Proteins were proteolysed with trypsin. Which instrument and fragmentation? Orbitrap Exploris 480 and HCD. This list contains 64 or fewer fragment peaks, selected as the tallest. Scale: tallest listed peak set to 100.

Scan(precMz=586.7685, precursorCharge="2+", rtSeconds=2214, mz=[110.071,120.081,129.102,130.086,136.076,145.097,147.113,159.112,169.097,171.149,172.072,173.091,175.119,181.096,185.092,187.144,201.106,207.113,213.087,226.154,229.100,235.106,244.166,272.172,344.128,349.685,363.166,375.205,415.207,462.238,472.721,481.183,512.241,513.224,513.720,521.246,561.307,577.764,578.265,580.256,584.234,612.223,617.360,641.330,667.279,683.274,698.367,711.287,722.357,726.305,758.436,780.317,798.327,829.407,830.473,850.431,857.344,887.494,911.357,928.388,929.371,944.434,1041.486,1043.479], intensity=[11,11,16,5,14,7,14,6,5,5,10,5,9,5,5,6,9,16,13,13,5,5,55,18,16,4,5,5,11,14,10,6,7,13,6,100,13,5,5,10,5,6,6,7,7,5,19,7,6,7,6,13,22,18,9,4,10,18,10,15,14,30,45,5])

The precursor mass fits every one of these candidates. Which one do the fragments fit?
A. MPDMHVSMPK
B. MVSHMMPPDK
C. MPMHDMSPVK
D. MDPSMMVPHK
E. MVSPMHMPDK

MPDMHVSMPK, choice A. Matching the b and y ions to the spectrum gives 19 for A, 4 for B, 9 for C, 7 for D and 5 for E.

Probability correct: 0.99
Fragment ions: 110.071 H immonium, 129.102 y1-H2O, 130.086 y1-NH3, 147.113 y1, 185.092 internal PD-CO, 201.106 a2, 213.087 internal PD, 226.154 y2-H2O, 229.100 b2, 244.166 y2, 344.128 b3, 349.685 y6(2+), 375.205 y3, 415.207 y7(2+), 462.238 y4, 472.721 y8(2+), 481.183 internal PDMH, 512.241 y9-H2O(2+), 513.720 b9(2+), 521.246 y9(2+), 561.307 y5, 577.764 prec-H2O(2+), 578.265 prec-H2O(2+) M+1, 580.256 internal PDMHV, 584.234 a5, 612.223 b5, 698.367 y6, 780.317 b7-H2O, 798.327 b7, 829.407 y7, 911.357 b8-H2O, 929.371 b8, 944.434 y8, 1041.486 y9